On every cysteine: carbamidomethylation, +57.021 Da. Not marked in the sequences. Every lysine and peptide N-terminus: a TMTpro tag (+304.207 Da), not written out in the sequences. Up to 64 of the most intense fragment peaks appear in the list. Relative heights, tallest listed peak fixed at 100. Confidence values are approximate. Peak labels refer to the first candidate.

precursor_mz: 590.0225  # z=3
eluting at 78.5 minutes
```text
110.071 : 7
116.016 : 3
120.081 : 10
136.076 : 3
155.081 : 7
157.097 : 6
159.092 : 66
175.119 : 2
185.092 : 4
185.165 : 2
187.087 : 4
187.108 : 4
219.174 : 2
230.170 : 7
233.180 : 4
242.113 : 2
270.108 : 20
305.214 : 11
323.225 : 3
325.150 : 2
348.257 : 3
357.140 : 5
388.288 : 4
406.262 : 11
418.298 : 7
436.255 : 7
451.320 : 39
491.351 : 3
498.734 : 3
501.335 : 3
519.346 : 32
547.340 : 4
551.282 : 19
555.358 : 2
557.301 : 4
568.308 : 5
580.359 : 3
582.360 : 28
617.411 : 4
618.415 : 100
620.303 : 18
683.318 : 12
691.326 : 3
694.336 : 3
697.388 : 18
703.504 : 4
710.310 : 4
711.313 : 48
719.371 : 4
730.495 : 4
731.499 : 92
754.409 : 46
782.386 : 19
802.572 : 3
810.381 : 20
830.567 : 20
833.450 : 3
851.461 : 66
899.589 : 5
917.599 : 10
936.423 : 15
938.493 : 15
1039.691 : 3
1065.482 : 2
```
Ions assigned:
  155.081 PG internal
  157.097 SP-CO internal
  185.092 SP internal
  187.108 VS internal
  242.113 SPG internal
  270.108 PGD internal
  305.214 whole tag
  357.140 SPGD internal
  406.262 b_1
  451.320 y_1
  491.351 a_2
  501.335 b_2-H2O
  519.346 b_2
  582.360 y_2
  618.415 b_3
  697.388 y_3
  703.504 a_4
  731.499 b_4
  754.409 y_4
  802.572 a_5
  830.567 b_5
  833.450 y_5-H2O
  851.461 y_5
  899.589 b_6-H2O
  917.599 b_6
  938.493 y_6
Best hit: TLVLVSPGDMK 99%
PTMs: only the fixed ones; Molecular formula: C67[13C]14H140N14[15N]4O22S; Calculated mass: 1767.0461 Da; Mass error: -0.3 ppm; Share of listed intensity explained: 62%; Backbone bonds with an ion: 10 of 10; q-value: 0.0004

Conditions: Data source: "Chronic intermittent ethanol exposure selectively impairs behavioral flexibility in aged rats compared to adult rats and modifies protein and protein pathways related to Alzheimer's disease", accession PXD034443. Taxon: Rattus norvegicus. The sample: material: hippocampus; time: aged (70 weeks old at start); tmt mix: ethanol gavage and water gavage rats; fraction: 14. Peptides were generated by digestion with trypsin. Data acquired on Q Exactive HF.